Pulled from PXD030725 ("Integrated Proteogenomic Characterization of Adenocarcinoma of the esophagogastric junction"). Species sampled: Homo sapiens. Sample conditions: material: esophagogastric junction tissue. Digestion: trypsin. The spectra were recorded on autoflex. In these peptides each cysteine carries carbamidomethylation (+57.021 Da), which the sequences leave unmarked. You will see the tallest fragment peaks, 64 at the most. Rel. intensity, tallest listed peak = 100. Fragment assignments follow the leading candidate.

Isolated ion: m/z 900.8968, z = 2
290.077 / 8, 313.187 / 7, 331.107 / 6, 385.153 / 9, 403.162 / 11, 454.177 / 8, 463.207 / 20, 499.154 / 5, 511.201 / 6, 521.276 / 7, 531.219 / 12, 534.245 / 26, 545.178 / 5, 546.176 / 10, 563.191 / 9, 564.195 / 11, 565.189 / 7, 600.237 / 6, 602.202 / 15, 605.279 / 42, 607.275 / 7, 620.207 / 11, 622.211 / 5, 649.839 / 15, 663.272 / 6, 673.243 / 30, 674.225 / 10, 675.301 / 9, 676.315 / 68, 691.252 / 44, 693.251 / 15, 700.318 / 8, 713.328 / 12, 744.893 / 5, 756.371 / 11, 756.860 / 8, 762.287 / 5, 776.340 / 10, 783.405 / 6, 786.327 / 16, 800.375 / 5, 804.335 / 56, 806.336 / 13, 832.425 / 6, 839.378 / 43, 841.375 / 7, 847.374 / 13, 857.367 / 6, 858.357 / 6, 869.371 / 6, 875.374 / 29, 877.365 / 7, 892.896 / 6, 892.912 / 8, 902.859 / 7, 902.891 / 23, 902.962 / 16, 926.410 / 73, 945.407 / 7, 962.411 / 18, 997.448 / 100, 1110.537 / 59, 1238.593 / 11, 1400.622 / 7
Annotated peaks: 997.448: y10; 926.410: y9; 676.315: y7; 1110.537: y11; 804.335: b7; 691.252: b6; 839.378: y8; 605.279: y6; 673.243: b6-H2O; 875.374: b8; 534.245: y5; 463.207: y4; 962.411: b9; 786.327: b7-H2O; 602.202: b5-H2O; 847.374: a8; 620.207: b5; 403.162: b3; 1238.593: y13; 776.340: a7; 563.191: b4; 385.153: b3-H2O; 290.077: b2; 313.187: int. GALA; 857.367: b8-H2O; 545.178: b4-H2O
Proposed sequence: ECLCGALASYAAACAGR 0.99
Modified residues: only the fixed ones
Molecular formula: C72H117N23O25S3
Calculated monoisotopic mass: 1799.7753 Da
Share of listed intensity explained: 69%
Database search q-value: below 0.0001
Protein: von Willebrand factor (VWF, P04275)
Protein positions: 620-636
Organism: Homo sapiens